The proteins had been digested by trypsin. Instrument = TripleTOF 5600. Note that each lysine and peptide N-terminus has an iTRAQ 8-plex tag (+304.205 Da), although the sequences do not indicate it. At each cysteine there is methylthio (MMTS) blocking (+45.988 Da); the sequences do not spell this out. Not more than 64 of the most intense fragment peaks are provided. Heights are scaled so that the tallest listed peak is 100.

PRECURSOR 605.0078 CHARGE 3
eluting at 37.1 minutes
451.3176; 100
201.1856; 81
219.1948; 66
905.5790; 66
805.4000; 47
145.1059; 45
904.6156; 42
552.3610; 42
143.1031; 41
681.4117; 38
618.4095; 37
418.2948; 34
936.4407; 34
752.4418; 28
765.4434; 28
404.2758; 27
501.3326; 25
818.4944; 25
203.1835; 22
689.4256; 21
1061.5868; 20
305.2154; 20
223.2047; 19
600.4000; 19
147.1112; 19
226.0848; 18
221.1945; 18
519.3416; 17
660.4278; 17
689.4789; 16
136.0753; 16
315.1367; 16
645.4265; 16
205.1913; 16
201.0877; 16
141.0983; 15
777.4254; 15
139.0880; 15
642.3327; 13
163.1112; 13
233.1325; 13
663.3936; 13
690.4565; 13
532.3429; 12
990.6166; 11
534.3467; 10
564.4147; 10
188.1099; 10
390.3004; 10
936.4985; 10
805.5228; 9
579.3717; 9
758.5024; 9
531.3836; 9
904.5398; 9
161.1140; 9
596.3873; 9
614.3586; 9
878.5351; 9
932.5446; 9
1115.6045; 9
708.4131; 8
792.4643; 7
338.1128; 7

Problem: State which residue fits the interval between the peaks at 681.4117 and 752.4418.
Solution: Subtraction gives 71.0301, which matches the residue mass of alanine (A) (71.0371).

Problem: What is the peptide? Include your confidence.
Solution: LTVAENEAETK
Confidence: 99%

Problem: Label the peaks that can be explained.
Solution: 390.30 = a1 | 418.29 = b1 | 451.32 = y1 | 501.33 = b2-H2O | 519.34 = b2 | 534.35 = y2-H2O | 552.36 = y2 | 600.40 = b3-H2O | 618.41 = b3 | 663.39 = y3-H2O | 681.41 = y3 | 752.44 = y4 | 818.49 = b5 | 904.54 = a6 | 932.54 = b6 | 1061.59 = b7 | 1115.60 = b8-NH3

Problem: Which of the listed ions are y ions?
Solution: y1, y2, y3 and y4.

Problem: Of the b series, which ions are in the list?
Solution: b1, b2, b3, b5, b6 and b7.

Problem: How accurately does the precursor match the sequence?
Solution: From the calculated m/z, 605.0103, an error of -4.1 ppm follows.